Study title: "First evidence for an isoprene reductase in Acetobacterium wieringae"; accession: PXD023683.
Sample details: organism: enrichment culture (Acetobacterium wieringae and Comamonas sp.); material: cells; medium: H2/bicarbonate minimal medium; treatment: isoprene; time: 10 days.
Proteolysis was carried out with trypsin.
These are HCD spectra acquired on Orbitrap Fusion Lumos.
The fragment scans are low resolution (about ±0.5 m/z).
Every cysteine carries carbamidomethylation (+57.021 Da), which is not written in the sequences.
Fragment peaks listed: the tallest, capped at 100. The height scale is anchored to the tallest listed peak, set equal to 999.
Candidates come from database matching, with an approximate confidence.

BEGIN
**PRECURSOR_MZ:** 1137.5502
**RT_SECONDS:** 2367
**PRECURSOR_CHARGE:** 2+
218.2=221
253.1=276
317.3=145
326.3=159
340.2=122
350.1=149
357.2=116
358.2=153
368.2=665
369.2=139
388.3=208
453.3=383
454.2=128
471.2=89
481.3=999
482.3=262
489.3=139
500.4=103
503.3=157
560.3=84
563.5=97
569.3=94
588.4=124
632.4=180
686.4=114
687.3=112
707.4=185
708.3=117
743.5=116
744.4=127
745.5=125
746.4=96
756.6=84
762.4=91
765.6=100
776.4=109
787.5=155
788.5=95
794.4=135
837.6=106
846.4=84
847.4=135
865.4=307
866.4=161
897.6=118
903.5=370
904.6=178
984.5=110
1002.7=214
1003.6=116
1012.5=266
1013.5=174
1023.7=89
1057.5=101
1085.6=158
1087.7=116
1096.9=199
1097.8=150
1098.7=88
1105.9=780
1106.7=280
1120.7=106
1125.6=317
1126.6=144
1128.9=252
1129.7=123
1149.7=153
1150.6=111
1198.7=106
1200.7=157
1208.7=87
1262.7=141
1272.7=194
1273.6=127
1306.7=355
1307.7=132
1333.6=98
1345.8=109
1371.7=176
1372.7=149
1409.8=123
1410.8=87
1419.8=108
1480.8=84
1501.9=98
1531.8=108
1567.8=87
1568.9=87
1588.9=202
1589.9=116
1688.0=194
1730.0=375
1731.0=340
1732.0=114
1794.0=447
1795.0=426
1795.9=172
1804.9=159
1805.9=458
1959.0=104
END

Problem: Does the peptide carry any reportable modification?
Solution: Yes, record oxidation on M11.

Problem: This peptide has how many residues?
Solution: Its length is 21 residues.

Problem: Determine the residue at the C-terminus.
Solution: That is lysine (K).

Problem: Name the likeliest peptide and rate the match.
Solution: {"HDDLPESAFLM(ox)VGTIEDAVAK": "secure"}

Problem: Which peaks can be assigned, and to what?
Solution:
m/z 218.2: y2
m/z 253.1: b2
m/z 317.3: y3
m/z 340.2: a3
m/z 350.1: b3-H2O
m/z 368.2: b3
m/z 369.2: b3 isotope
m/z 388.3: y4
m/z 453.3: a4
m/z 481.3: b4
m/z 482.3: b4 isotope
m/z 503.3: y5
m/z 560.3: b5-H2O
m/z 563.5: b10 2+
m/z 632.4: y6
m/z 707.4: b6
m/z 745.5: y7
m/z 765.6: b14 2+
m/z 776.4: b7-H2O
m/z 794.4: b7
m/z 846.4: y8
m/z 847.4: b8-H2O
m/z 865.4: b8
m/z 866.4: b8 isotope
m/z 897.6: y17 2+
m/z 903.5: y9
m/z 904.6: y9 isotope
m/z 984.5: a9
m/z 1002.7: y10
m/z 1003.6: y10 isotope
m/z 1012.5: b9
m/z 1013.5: b9 isotope
m/z 1125.6: b10
m/z 1126.6: b10 isotope
m/z 1128.9: parent-H2O 2+
m/z 1149.7: y11
m/z 1150.6: y11 isotope
m/z 1262.7: y12
m/z 1272.7: b11
m/z 1273.6: b11 isotope
m/z 1371.7: b12
m/z 1372.7: b12 isotope
m/z 1409.8: y13
m/z 1410.8: y13 isotope
m/z 1480.8: y14
m/z 1567.8: y15
m/z 1568.9: y15 isotope
m/z 1794.0: y17
m/z 1795.0: y17 isotope

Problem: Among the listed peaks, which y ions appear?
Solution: y2, y3, y4, y5, y6, y7, y8, y9, y10, y11, y12, y13, y14, y15 and y17.

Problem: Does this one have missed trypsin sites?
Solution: No missed sites.